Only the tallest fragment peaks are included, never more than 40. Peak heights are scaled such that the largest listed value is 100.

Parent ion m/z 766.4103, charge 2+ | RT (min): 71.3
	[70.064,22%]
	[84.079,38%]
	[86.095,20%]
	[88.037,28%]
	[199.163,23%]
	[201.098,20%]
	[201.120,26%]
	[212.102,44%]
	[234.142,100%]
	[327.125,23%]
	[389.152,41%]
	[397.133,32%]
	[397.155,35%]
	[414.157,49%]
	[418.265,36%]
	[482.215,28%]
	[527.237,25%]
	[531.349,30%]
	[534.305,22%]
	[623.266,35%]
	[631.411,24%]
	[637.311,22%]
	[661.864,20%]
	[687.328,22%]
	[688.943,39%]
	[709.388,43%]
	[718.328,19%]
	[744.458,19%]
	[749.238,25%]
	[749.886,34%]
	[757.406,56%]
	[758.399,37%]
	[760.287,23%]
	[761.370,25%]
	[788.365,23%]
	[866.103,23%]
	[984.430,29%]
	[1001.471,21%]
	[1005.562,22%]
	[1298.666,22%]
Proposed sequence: NPDSLNFNVIAISK
Estimated confidence: secure
Also possible: nothing close
Elemental formula: C68H110N18O22; Matched intensity: 53%; Backbone bonds with an ion: 9 of 13; From protein: ubiquitinyl hydrolase 1 (L484_024018, W9RXQ9); Position in protein: 217-230; Measured neutral mass: 1530.806 Da
Marked peaks:
	[70.064,22%] immonium P
	[84.079,38%] immonium K-NH3
	[86.095,20%] immonium L/I
	[88.037,28%] ?
	[199.163,23%] ?
	[201.098,20%] ?
	[201.120,26%] ?
	[212.102,44%] b(2)
	[234.142,100%] y(2)
	[327.125,23%] b(3)
	[389.152,41%] ?
	[397.133,32%] b(4)-NH3
	[397.155,35%] ?
	[414.157,49%] b(4)
	[418.265,36%] y(4)
	[482.215,28%] ?
	[527.237,25%] b(5)
	[531.349,30%] y(5)
	[534.305,22%] ?
	[623.266,35%] ?
	[631.411,24%] ?
	[637.311,22%] ?
	[661.864,20%] ?
	[687.328,22%] ?
	[688.943,39%] ?
	[709.388,43%] y(13)²⁺
	[718.328,19%] ?
	[744.458,19%] y(7)
	[749.238,25%] ?
	[749.886,34%] ?
	[757.406,56%] precursor-H2O²⁺
	[758.399,37%] ?
	[760.287,23%] ?
	[761.370,25%] ?
	[788.365,23%] b(7)
	[866.103,23%] ?
	[984.430,29%] b(9)-NH3
	[1001.471,21%] b(9)
	[1005.562,22%] y(9)
	[1298.666,22%] b(12)

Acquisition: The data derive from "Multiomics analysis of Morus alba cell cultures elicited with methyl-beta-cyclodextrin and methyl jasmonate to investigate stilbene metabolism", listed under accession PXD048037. The biological material was derived from Morus alba. Sample details: material: suspension culture cells; extract: total protein, phenol extraction, tryptic digest; time: 72 h. Protease: trypsin. Fragmentation was carried out by CID, with 6550 iFunnel Q-TOF LC/MS as the instrument.